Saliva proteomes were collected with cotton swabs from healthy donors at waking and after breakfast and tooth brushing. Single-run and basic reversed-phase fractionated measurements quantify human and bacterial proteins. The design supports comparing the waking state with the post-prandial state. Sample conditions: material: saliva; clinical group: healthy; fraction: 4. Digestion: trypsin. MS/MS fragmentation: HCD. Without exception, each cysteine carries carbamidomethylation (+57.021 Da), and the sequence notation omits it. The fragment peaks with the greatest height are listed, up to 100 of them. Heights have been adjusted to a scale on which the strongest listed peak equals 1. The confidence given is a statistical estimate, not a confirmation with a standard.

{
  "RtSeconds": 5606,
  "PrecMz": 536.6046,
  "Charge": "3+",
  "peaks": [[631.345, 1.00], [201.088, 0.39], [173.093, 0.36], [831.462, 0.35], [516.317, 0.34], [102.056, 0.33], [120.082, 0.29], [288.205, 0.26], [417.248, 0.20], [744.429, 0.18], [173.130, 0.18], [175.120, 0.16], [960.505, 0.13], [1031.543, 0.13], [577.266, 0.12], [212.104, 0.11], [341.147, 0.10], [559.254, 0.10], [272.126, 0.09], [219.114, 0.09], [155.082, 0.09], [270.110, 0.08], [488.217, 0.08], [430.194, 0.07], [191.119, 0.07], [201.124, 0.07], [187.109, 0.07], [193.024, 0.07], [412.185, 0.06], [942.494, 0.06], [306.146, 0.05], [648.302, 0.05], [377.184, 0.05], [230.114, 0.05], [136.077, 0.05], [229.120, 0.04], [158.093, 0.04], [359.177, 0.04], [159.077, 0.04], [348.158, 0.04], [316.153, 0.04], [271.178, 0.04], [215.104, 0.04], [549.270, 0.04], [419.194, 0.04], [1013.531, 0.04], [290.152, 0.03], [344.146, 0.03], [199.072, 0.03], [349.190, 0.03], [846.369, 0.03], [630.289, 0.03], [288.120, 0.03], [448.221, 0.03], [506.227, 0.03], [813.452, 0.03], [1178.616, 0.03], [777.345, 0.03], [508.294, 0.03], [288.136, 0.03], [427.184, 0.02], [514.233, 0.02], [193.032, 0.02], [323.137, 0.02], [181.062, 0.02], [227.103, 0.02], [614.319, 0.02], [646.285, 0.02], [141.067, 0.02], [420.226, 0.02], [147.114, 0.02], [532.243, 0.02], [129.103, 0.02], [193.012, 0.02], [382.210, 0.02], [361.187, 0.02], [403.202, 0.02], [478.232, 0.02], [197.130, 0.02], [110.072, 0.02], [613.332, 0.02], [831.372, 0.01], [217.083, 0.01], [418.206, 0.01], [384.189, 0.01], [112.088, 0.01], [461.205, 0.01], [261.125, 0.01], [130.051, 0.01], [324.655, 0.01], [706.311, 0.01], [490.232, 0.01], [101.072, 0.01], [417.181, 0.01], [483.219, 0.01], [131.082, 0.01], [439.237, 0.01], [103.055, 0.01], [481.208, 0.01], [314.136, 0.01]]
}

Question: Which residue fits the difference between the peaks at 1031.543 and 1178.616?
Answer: Taking the difference yields 147.073, in agreement with phenylalanine (F), residue mass 147.068.

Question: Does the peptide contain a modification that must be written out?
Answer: No.

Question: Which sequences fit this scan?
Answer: AEASAFAESIDVELR (0.99)

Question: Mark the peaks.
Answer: 631.345 = y5, 201.088 = b2, 173.093 = a2, 831.462 = y7, 516.317 = y4, 102.056 = immonium E, 120.082 = immonium F, 288.205 = y2, 417.248 = y3, 744.429 = y6, 173.130 = int(SI-CO), 175.120 = y1, 960.505 = y8, 1031.543 = y9, 577.266 = b6, 212.104 = int(ASA-H2O), 341.147 = b4-H2O, 559.254 = b6-H2O, 272.126 = b3, 219.114 = int(AF), 270.110 = int(EAS-H2O), 430.194 = b5, 191.119 = int(AF-CO), 201.124 = int(SI), 187.109 = int(DV-CO), 412.185 = b5-H2O, 942.494 = y8-H2O, 306.146 = int(SAF), 648.302 = b7, 377.184 = int(ASAF), 230.114 = int(ASA), 229.120 = int(ID), 158.093 = y1-NH3, 159.077 = int(AS), 348.158 = int(FAE), 316.153 = int(SID), 271.178 = y2-NH3, 215.104 = int(DV), 549.270 = a6, 419.194 = int(AFAE), 1013.531 = y9-H2O, 290.152 = int(AFA), 344.146 = int(DVE), 199.072 = int(ES-H2O), 846.369 = b9-H2O, 630.289 = b7-H2O, 288.120 = int(EAS), 813.452 = y7-H2O, 1178.616 = y10, 777.345 = b8, 288.136 = int(SAF-H2O), 614.319 = y5-NH3, 141.067 = int(AS-H2O), 613.332 = y5-H2O, 217.083 = int(ES), 112.088 = immonium R-NH3, 131.082 = int(AS-CO)